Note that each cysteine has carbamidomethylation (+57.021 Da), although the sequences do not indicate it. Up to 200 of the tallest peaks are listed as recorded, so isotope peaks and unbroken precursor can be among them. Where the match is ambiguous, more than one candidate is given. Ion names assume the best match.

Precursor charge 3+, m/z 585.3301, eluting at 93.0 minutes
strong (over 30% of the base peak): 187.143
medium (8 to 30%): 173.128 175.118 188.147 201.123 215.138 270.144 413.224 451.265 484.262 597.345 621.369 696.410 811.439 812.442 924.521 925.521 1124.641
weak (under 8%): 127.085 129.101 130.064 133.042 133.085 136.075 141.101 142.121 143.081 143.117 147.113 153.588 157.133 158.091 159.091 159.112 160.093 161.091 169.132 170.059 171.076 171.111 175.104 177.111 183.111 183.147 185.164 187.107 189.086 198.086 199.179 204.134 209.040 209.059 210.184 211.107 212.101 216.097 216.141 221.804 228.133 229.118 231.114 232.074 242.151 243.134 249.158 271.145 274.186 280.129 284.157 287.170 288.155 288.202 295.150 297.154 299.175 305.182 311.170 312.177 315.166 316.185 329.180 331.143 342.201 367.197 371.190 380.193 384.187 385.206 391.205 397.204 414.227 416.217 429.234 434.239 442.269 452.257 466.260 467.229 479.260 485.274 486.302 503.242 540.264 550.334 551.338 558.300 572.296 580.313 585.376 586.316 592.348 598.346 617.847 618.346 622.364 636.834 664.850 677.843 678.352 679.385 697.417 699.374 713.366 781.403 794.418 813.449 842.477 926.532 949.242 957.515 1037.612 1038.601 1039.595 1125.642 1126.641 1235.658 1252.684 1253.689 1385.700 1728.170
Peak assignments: 175.118 (y1) | 312.177 (y2) | 413.224 (y3) | 484.262 (y4) | 597.345 (y5) | 299.175 (y5²⁺) | 696.410 (y6) | 811.439 (y7) | 924.521 (y8) | 1037.612 (y9) | 1124.641 (y10) | 1252.684 (y11) | 215.138 (b2) | 316.185 (b3) | 158.091 (y1-NH3) | 295.150 (y2-NH3) | 467.229 (y4-NH3) | 580.313 (y5-NH3) | 679.385 (y6-NH3) | 794.418 (y7-NH3) | 1235.658 (y11-NH3) | 617.847 (y11-H2O²⁺) | 385.206 (b4-H2O) | 187.143 (a2) | 159.112 (internal-SV-CO) | 161.091 (internal-TS-CO) | 171.076 (internal-TS-H2O) | 173.128 (internal-SI-CO) | 183.111 (internal-SI-H2O) | 187.107 (internal-SV) | 189.086 (internal-TS) | 198.086 (internal-QS-H2O) | 201.123 (internal-SI) | 216.097 (internal-QS) | 228.133 (internal-VQ) | 229.118 (internal-LD) | 270.144 (internal-TSV-H2O) | 288.155 (internal-TSV) | 297.154 (internal-SVQ-H2O) | 311.170 (internal-QSI-H2O) | 315.166 (internal-SVQ) | 329.180 (internal-QSI) | 342.201 (internal-ILD) | 429.234 (internal-SILD) | 188.147 (a2 iso1) | 216.141 (b2 iso1) | 271.145 (internal-TSV-H2O iso1) | 414.227 (y3 iso1) | 598.346 (y5 iso1) | 618.346 (y11-H2O²⁺ iso1) | 697.417 (y6 iso1) | 812.442 (y7 iso1) | 813.449 (y7 iso2) | 925.521 (y8 iso1) | 926.532 (y8 iso2) | 1125.642 (y10 iso1) | 1126.641 (y10 iso2) | 1253.689 (y11 iso1)
Putative IDs:
- TLTSVQSILDVLATHR	near certain
Formula: C76H132N22O25 | Monoisotopic mass: 1752.9734 Da | Cleavages seen: 13 of 15 | Protein: 3-dehydroquinate synthase (aroB, A0A0K2G9M9) | Organism: Nitrospira moscoviensis | Order not fixed by the main ion series: T1-L2, S4-V5

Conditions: The sample is from Nitrospira moscoviensis. Sample conditions: run type: fraction series; strain: M-1; genome: NZ_CP011801.1; material: cells; medium: NOB mineral salts medium with nitrite; setting: membrane bioreactor, steady state; extract: soluble protein fraction, high pH reversed-phase fractionated; fraction: high pH fraction 8. Enzyme: trypsin. Spectra from Q Exactive.